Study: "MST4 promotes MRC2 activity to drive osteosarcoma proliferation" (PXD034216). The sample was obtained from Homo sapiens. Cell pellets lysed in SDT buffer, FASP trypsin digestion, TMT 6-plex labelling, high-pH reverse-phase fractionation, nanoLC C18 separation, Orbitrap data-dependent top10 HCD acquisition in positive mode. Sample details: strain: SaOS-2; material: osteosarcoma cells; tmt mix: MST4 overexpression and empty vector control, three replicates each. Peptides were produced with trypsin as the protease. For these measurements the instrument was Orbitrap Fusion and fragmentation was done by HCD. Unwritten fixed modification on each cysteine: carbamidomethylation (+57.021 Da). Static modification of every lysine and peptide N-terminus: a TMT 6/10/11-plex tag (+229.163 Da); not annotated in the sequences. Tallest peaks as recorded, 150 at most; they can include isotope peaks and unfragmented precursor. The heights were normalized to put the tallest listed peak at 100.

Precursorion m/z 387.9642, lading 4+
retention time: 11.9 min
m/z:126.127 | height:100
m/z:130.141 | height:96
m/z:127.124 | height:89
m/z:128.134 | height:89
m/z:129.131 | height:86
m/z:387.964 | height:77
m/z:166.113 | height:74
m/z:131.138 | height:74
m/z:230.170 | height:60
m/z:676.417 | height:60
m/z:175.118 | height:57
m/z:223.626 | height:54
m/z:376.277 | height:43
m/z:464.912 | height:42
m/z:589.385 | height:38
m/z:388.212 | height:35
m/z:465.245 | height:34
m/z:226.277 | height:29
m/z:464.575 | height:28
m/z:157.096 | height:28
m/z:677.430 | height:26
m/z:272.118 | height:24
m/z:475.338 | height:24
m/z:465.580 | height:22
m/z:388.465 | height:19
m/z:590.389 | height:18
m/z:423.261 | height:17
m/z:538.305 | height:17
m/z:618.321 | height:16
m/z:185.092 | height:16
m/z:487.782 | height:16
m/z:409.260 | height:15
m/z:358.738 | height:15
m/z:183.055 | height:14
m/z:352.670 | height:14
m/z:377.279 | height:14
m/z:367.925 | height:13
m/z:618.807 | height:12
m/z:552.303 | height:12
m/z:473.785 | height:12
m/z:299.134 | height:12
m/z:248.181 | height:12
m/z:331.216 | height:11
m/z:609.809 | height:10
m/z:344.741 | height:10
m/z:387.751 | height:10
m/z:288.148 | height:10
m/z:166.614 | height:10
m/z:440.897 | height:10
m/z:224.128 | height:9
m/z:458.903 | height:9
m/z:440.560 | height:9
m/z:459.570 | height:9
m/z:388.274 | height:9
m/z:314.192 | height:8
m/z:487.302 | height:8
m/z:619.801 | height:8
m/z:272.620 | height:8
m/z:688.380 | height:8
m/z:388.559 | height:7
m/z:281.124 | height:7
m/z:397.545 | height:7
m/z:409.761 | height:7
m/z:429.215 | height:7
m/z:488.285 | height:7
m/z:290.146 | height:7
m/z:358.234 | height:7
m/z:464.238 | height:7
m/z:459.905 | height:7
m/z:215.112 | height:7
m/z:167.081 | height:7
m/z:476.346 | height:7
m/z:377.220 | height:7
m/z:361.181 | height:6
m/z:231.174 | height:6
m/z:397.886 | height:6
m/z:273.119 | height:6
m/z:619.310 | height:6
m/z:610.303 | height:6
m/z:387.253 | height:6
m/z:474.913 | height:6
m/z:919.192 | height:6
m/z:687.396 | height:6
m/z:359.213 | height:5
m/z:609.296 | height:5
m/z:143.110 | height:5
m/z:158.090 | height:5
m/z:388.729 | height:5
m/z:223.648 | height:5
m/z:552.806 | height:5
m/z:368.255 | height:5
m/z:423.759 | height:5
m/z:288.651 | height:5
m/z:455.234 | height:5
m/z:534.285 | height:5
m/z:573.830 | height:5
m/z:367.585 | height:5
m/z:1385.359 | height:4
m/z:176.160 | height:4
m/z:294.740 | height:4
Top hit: EKEQ[+0.9840]EDRR
Confidence: firm
Elemental formula: C58[13C]8H111N17[15N]2O23; Calculated mass: 1547.8309 Da; Error: -2.1 ppm; Backbone bonds with an ion: 7 of 7; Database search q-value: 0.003; Protein's organism: Homo sapiens
Labelled peaks: 175.118 (y1), 331.216 (y2), 166.113 (y2++), 223.626 (y3++), 288.148 (y4++), 352.670 (y5++), 397.545 (y7+++), 359.213 (b1), 358.738 (b2++), 423.261 (b3++), 487.782 (b4++), 552.303 (b5++), 609.809 (b6++), 458.903 (b7+++), 158.090 (y1-NH3), 314.192 (y2-NH3), 429.215 (y3-NH3), 215.112 (y3-NH3++), 387.964 (precursor++++), 230.170 (tag ion), 126.127 (reporter), 127.124 (reporter), 128.134 (reporter), 129.131 (reporter), 130.141 (reporter), 131.138 (reporter), 166.614 (y2++ iso1), 224.128 (y3++ iso1), 231.174 (tag ion iso1), 288.651 (y4++ iso1), 388.212 (precursor++++ iso1), 388.465 (precursor++++ iso2), 423.759 (b3++ iso1), 488.285 (b4++ iso1), 552.806 (b5++ iso1)